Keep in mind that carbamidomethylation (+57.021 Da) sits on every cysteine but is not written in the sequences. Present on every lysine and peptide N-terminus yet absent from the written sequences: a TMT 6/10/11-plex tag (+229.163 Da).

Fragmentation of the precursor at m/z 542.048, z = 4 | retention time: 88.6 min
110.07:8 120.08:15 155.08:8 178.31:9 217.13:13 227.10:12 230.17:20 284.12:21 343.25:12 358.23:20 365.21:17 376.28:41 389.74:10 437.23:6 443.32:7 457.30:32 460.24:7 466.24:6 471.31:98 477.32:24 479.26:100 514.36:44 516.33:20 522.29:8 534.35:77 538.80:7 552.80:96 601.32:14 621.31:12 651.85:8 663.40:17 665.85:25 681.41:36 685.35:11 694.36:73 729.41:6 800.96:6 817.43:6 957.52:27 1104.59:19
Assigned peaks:
* 376.28 = y1 +K
* 477.32 = y2 +T
* 534.35 = y3 +G
* 681.41 = y4 +F
* 389.74 = y5++ +P
* 729.41 = b4
* 365.21 = b4++
* 957.52 = b6 +ID
* 479.26 = b6++
* 1104.59 = b7 +F
* 552.80 = b7++
* 601.32 = b8++ +P
* 665.85 = b9++ +E
* 694.36 = b10++ +G
* 516.33 = y3-H2O
* 663.40 = y4-H2O
* 522.29 = y8-H2O++
* 685.35 = b10-H2O++
* 155.08 = internal GP
* 227.10 = internal PE
* 284.12 = internal PEG
* 120.08 = Imm-F
* 230.17 = tag ion
ID: RLDDIDFPEGPFGTK
Reliability: 0.98
Not ruled out: none
Mods: only the fixed ones
Share of listed intensity explained: 70%
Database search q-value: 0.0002
Neutral mass: 2164.163 Da

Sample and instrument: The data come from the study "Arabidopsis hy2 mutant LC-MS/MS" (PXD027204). Taxon: Arabidopsis thaliana. The study asks how the phytochromobilin synthase gene HY2 takes part in the salt stress response of Arabidopsis. Seedlings of wild type (Col-4) and the hy2 mutant were treated with 200 mM NaCl or water (mock) for 5 h. Proteins were compared by TMT6-labelled quantitative proteomics with peptide pre-fractionation. Sample details: strain: Col-4; material: seedlings; genotype: wild type; medium: half-strength Murashige and Skoog, 1% sucrose, agar; fraction: 5. Proteolysis: trypsin. The instrument in this experiment was Orbitrap Fusion Lumos; ions were fragmented by HCD.